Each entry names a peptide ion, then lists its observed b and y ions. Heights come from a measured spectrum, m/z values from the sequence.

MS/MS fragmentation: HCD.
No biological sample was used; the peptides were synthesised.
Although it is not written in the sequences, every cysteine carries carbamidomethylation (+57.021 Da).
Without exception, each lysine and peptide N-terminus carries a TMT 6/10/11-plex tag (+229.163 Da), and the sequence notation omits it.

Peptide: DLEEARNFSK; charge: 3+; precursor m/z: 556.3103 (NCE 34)
345.197	9	b1
376.276	9	y1
458.281	5	b2
463.308	16	y2
472.256	11	b6^2+
476.282	100	y6^2+
529.277	5	b7^2+
540.804	16	y7^2+
587.324	16	b3
602.812	1	b8^2+
605.325	3	y8^2+
610.376	7	y3
646.328	1	b9^2+
661.867	13	y9^2+
716.366	31	b4
724.419	8	y4
787.404	3	b5

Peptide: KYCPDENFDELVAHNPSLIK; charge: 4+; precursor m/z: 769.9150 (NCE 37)
294.218	2	b1^2+
375.749	3	b2^2+
376.276	39	y1
393.768	4	y5^2+
455.765	14	b3^2+
489.360	24	y2
519.319	5	y7^2+
554.837	1	y8^2+
561.805	32	b5^2+
587.428	4	b1
602.444	16	y3
626.326	11	b6^2+
683.347	25	b7^2+
689.476	13	y4
726.363	3	b14^3+
756.881	13	b8^2+
764.377	13	b15^3+
786.529	94	y5
814.395	53	b9^2+
878.916	100	b10^2+
900.572	17	y6
910.522	4	b3
935.458	48	b11^2+
984.992	16	b12^2+
1020.511	11	b13^2+
1037.630	3	y7
1108.668	2	y8
1122.602	2	b5

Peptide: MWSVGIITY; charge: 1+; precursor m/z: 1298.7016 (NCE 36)
283.129	1	y2
361.211	55	b1
547.290	41	b2
634.322	69	b3
733.390	27	b4
790.412	100	b5
903.496	24	b6
1016.580	6	b7

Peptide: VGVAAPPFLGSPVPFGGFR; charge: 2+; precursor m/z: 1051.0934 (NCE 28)
175.119	3	y1
329.239	13	b1
386.260	8	b2
485.328	27	b3
556.366	33	b4
627.403	100	b5
680.352	11	y6
724.456	5	b6
737.896	23	y14^2+
876.473	3	y8
1020.526	10	y10
1081.661	4	b9
1225.714	5	b11
1377.731	7	y13
1421.835	8	b13
1474.784	61	y14
1545.821	11	y15
1616.858	9	y16
1772.948	5	y18

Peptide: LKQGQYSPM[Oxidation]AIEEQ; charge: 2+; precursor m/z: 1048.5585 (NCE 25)
276.119	2	y2
343.254	5	b1
632.377	10	b7^2+
700.512	6	b2
754.421	20	b9^2+
789.939	50	b10^2+
828.571	3	b3
833.371	20	y7
846.481	100	b11^2+
911.003	69	b12^2+
920.403	4	y8
975.524	68	b13^2+
1013.651	8	b5
1176.714	14	b6
1263.746	28	b7
1507.834	2	b9
1578.871	2	b10
1691.955	2	b11

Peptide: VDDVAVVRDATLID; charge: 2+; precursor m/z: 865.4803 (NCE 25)
444.266	29	b2
559.292	43	b3
599.835	29	b9^2+
742.420	43	b12^2+
798.962	100	b13^2+
1171.668	29	y11

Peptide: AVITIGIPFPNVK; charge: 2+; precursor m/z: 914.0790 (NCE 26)
301.207	10	b1
376.276	14	y1
400.276	21	b2
465.784	1	y6^2+
475.344	4	y2
513.360	25	b3
614.407	20	b4
686.440	29	y4
727.492	29	b5
784.513	31	b6
833.508	3	y5
897.597	82	b7
930.561	100	y6
1043.645	6	y7
1100.667	28	y8
1141.718	7	b9
1213.751	7	y9
1314.798	11	y10
1427.882	6	y11
1451.882	3	b12
1526.951	2	y12

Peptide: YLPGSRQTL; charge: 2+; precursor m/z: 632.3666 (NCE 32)
132.102	9	y1
233.150	13	y2
361.208	4	y3
393.234	82	b1
452.266	41	b6^2+
506.318	100	b2
516.295	10	b7^2+
517.309	3	y4
566.819	18	b8^2+
604.341	5	y5
660.392	14	b4
661.363	5	y6
747.424	11	b5
758.416	88	y7
871.500	35	y8

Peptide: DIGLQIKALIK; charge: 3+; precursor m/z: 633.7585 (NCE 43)
345.197	100	b1
376.276	80	y1
458.281	25	b2
489.360	42	y2
515.303	42	b3
515.873	20	y5^2+
572.415	12	y6^2+
602.444	31	y3
613.897	45	b7^2+
628.387	42	b4
636.444	15	y7^2+
649.416	38	b8^2+
673.481	46	y4
692.986	6	y8^2+
705.958	41	b9^2+
721.497	16	y9^2+
756.445	48	b5
762.500	16	b10^2+
778.039	21	y10^2+
869.529	19	b6
1030.739	8	y5
1226.787	2	b7

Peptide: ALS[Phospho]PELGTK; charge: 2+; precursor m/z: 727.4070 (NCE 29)
301.207	31	b1
376.276	24	y1
414.291	24	b2
477.323	7	y2
534.345	28	y3
581.290	7	b3
647.429	22	y4
776.472	3	y5
807.385	6	b5
873.524	100	y6
920.469	4	b6

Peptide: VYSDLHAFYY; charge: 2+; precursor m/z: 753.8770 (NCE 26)
329.239	2	b1
345.145	6	y2
472.756	55	b6^2+
492.213	2	y3
508.274	100	b7^2+
563.250	1	y4
581.808	75	b8^2+
663.340	37	b9^2+
694.361	26	b4
700.309	3	y5
807.445	30	b5
813.393	5	y6
944.504	11	b6
1015.541	7	b7
1162.609	2	b8

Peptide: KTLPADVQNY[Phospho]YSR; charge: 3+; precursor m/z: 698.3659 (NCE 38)
175.119	19	y1
262.151	6	y2
294.218	12	b1^2+
344.742	58	b2^2+
401.284	92	b3^2+
425.214	5	y3
449.810	4	b4^2+
455.676	1	y6^2+
485.328	16	b5^2+
542.842	100	b6^2+
587.428	7	b1
592.376	16	b7^2+
646.769	6	y10^2+
656.405	17	b8^2+
668.244	6	y4
688.476	9	b2
713.427	11	b9^2+
782.287	14	y5
801.560	11	b3
834.942	5	b10^2+
910.345	1	y6
959.989	6	b12^2+
1009.414	21	y7
1084.677	6	b6
1124.441	7	y8
1183.745	1	b7
1195.478	8	y9
1292.531	24	y10
1405.615	2	y11
1506.662	3	y12

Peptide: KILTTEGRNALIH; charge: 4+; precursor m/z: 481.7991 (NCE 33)
156.077	100	y1
269.161	7	y2
294.218	6	b1^2+
350.760	6	b2^2+
390.727	9	y7^2+
407.302	8	b3^2+
453.282	4	y4
457.826	6	b4^2+
491.305	9	b9^3+
508.349	6	b5^2+
514.984	32	b10^3+
552.678	74	b11^3+
567.325	1	y5
572.871	14	b6^2+
590.373	48	b12^3+
601.381	1	b7^2+
736.453	2	b9^2+
771.972	7	b10^2+
828.514	16	b11^2+

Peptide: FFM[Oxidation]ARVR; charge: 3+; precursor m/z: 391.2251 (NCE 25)
175.119	59	y1
215.648	2	y3^2+
251.166	19	y4^2+
274.187	26	y2
377.239	68	b1
398.218	6	y6^2+
449.744	31	b5^2+
499.278	11	b6^2+
524.307	100	b2
671.342	11	b3